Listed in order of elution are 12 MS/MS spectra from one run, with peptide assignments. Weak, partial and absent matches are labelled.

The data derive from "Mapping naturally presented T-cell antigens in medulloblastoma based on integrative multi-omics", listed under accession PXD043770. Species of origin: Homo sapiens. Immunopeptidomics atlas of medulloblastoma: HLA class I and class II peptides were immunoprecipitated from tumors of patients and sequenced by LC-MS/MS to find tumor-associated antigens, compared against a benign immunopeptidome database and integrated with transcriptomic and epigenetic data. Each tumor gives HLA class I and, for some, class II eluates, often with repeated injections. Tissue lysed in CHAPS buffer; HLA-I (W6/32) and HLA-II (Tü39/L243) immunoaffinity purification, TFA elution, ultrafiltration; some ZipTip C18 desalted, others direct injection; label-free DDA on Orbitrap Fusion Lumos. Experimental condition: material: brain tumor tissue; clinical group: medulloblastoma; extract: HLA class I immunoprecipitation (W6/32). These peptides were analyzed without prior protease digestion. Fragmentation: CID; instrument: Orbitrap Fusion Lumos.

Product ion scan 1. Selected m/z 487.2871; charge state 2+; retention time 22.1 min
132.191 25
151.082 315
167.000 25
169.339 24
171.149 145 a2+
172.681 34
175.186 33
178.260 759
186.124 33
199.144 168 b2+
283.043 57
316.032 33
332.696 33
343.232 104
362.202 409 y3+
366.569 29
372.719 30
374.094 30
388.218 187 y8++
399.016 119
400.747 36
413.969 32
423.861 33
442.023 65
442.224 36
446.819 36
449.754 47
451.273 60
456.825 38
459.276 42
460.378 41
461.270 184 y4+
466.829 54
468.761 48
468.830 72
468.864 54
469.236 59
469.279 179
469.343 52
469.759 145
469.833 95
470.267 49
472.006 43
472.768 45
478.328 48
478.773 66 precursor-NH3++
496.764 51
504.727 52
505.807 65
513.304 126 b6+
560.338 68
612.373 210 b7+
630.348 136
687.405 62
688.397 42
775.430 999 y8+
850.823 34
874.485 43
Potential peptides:
1. VVGSVAVSEK-(-0.98) (60%)
2. VVSVQSVQK (10%)
The evidence is split between these peptides.

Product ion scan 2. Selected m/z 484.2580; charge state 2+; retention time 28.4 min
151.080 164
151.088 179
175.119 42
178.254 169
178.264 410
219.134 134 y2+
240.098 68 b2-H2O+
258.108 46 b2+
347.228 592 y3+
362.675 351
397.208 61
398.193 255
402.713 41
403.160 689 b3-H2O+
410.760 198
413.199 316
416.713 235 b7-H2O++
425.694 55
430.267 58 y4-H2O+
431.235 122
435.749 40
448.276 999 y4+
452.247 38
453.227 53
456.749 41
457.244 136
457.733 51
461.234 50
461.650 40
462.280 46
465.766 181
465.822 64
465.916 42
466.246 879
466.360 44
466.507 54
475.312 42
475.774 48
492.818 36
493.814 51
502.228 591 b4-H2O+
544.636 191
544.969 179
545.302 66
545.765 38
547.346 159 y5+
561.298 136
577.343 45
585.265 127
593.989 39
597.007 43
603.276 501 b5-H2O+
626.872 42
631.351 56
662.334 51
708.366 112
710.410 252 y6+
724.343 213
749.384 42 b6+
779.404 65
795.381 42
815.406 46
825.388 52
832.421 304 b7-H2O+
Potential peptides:
1. EQYVTKTV (95%)

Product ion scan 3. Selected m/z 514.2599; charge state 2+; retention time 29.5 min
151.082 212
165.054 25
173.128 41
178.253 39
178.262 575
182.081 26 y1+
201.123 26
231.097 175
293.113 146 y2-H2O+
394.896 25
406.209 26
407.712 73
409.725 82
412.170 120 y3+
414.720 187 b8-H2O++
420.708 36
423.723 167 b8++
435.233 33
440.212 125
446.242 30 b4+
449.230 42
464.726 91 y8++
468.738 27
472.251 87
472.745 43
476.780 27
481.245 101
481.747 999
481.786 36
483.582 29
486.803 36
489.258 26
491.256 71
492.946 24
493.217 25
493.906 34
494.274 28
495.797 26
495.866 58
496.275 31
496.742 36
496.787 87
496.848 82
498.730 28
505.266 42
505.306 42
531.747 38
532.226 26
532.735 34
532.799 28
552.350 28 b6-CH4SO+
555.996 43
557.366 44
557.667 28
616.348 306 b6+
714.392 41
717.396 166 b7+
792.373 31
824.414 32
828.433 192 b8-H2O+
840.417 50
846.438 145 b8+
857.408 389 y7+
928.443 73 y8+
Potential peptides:
1. VAKM(+15.99)GITEY (95%)

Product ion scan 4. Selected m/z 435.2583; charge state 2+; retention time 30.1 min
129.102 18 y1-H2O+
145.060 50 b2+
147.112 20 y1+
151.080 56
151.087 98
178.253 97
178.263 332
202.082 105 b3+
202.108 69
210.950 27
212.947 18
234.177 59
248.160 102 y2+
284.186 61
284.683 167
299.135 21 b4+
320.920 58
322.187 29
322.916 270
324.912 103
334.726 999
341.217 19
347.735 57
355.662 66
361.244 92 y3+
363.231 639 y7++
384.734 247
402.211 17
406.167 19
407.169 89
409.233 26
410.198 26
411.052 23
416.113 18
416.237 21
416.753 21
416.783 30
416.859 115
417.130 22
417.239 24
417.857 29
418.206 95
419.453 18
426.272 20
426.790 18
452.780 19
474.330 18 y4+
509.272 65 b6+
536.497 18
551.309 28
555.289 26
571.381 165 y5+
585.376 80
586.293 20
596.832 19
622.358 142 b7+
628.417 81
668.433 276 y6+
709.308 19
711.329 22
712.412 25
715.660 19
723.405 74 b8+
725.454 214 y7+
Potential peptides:
1. SGGPPIITK (99%)

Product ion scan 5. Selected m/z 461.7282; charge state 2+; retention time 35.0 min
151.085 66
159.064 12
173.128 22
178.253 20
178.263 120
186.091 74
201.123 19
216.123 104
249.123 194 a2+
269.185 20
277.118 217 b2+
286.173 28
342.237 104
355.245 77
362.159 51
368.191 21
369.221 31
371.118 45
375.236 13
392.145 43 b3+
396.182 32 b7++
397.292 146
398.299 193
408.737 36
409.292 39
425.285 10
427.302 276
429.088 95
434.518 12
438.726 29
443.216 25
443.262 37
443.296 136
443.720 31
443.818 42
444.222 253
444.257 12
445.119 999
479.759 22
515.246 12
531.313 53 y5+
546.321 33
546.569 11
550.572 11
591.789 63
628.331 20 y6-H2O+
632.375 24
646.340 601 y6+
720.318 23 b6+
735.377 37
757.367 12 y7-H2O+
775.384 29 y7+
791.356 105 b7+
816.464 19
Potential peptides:
1. FEDAKEAL (95%)

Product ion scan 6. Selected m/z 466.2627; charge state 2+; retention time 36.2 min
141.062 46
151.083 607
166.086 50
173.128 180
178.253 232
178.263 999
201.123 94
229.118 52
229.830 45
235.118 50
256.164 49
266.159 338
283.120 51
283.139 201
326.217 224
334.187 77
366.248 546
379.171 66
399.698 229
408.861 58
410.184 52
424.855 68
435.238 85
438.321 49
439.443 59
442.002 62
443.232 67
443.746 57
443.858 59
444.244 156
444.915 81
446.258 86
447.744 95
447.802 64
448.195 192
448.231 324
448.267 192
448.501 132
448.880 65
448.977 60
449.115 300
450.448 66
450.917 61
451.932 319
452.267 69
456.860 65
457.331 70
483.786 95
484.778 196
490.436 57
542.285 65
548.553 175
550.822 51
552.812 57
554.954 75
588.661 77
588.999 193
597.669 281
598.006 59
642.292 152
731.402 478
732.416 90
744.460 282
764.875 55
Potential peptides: none found

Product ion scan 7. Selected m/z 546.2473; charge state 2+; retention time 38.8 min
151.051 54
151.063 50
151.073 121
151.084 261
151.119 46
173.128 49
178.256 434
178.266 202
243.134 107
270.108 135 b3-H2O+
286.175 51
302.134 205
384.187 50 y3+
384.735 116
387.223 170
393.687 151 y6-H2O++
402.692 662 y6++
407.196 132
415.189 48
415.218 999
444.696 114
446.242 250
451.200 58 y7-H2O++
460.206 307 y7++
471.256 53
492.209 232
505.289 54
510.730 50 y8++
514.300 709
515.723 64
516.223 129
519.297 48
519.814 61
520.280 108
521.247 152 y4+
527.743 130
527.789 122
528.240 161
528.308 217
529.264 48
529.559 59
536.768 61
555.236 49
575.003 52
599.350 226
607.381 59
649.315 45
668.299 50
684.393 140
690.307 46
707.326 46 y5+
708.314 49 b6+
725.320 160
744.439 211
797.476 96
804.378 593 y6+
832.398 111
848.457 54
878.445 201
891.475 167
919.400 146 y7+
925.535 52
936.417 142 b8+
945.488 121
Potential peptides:
1. ATDPWHLDH (99%)
Another precursor seems to contribute: SLM(+15.99)HSFILK (2+), giving y5+ at 607.38 | y6+ at 744.44 | b7+ at 832.40 | y7+ at 891.48 | b8+ at 945.49

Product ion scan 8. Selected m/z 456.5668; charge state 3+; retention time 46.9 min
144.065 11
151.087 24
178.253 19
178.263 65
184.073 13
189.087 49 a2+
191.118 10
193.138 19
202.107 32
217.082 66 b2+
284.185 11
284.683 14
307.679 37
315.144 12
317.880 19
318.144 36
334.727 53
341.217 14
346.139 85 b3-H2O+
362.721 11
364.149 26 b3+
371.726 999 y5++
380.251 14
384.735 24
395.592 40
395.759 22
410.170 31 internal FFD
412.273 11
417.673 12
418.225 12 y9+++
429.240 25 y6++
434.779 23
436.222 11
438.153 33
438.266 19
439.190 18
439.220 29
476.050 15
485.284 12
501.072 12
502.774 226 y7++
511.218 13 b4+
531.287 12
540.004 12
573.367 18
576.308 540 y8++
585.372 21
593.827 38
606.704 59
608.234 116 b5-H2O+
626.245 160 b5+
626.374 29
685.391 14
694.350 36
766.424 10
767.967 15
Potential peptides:
1. DTFFDPRWRK (90%)

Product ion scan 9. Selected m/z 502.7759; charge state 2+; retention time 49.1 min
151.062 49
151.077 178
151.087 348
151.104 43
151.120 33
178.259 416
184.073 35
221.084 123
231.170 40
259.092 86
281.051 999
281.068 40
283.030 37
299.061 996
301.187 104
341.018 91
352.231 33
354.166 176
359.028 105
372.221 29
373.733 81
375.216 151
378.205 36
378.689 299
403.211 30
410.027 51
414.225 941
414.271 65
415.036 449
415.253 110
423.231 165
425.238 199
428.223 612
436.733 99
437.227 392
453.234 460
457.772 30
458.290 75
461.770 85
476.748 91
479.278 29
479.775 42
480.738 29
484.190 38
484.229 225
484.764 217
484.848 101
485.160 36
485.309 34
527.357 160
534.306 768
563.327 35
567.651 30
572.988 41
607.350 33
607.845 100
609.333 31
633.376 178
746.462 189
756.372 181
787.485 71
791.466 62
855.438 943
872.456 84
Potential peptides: unassigned

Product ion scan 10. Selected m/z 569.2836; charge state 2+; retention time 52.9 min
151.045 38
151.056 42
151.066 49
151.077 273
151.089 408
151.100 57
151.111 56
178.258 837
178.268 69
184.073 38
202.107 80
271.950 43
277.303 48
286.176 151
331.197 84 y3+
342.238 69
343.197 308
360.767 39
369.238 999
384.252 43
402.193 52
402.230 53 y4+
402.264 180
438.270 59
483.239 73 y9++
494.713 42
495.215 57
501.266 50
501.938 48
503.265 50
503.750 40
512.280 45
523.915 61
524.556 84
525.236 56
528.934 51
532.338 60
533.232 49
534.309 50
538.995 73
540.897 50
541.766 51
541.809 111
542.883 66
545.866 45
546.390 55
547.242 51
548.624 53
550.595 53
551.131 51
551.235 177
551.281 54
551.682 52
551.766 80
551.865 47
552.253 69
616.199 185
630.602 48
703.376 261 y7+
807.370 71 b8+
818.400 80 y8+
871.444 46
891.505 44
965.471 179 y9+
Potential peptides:
1. ATFDPFGAPSK (70%)

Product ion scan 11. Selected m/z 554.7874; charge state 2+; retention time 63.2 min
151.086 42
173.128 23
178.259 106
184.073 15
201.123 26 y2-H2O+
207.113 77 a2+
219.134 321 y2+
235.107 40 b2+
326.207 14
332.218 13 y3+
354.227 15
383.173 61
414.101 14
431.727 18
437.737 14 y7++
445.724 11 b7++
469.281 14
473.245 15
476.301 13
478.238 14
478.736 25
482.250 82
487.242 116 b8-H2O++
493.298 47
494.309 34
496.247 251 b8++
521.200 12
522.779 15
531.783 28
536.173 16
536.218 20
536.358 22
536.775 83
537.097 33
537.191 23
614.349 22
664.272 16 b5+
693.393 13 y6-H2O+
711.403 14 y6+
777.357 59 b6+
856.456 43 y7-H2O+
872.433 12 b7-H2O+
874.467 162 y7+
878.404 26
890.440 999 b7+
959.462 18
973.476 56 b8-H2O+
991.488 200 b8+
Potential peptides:
1. SFYEHIITV (99%)

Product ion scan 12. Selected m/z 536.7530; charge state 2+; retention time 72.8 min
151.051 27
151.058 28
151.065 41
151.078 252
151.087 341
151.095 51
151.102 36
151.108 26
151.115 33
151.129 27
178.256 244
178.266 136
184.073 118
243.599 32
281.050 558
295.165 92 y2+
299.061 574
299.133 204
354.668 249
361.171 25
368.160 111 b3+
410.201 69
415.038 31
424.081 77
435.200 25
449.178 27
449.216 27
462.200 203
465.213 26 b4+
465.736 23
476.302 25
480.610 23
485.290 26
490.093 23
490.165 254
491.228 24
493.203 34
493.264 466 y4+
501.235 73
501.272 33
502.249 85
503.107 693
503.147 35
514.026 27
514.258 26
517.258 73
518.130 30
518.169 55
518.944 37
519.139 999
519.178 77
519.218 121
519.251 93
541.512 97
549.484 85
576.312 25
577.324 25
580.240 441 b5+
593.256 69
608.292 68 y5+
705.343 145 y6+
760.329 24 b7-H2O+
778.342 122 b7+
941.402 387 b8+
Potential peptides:
1. FGYPDPTYL (95%)